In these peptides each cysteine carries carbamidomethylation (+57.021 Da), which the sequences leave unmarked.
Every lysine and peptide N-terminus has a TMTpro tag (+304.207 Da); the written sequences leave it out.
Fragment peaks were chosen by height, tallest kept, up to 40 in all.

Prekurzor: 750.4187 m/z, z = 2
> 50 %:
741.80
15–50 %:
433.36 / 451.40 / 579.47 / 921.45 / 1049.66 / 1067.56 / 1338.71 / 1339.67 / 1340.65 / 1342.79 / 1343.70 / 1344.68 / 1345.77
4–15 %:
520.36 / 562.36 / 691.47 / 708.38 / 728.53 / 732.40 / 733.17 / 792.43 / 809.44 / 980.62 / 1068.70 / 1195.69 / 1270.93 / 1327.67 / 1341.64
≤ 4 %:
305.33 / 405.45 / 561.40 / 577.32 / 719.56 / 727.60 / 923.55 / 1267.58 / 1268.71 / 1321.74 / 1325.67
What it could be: {"QSGNTEQK": "99%"}
Chemical formula: C50[13C]14H108N14[15N]4O22; Theoretical neutral mass: 1498.8237 Da; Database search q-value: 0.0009; Protein match: Sister chromatid cohesion protein PDS5 homolog B (PDS5B, Q9NTI5); Position in protein: 1333-1340; Taxon: Homo sapiens
Fragment matches: b1 (433.36) | y1 (451.40) | b2 (520.36) | y2-H2O (561.40) | y2-NH3 (562.36) | b3 (577.32) | y2 (579.47) | b4 (691.47) | y3 (708.38) | p-H2O²⁺ (741.80) | b5 (792.43) | y4 (809.44) | b6 (921.45) | y5 (923.55) | y6 (980.62) | b7 or y7-H2O (1049.66) | y7 (1067.56) | y7 M+1 (1068.70)

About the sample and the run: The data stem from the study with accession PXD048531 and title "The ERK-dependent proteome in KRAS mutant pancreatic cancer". Sample species: Homo sapiens. The sample: material: cultured cells; health: pancreatic ductal adenocarcinoma (KRAS mutant); extract: total peptides (global proteome); multiplexed conditions: SCH772984 1 uM vs vehicle (DMSO), 1 h and 24 h; fraction: 15. The protease used was trypsin. Recorded with CID fragmentation (instrument: Orbitrap Fusion Lumos). MS2 resolution: low (0.5 m/z tolerance).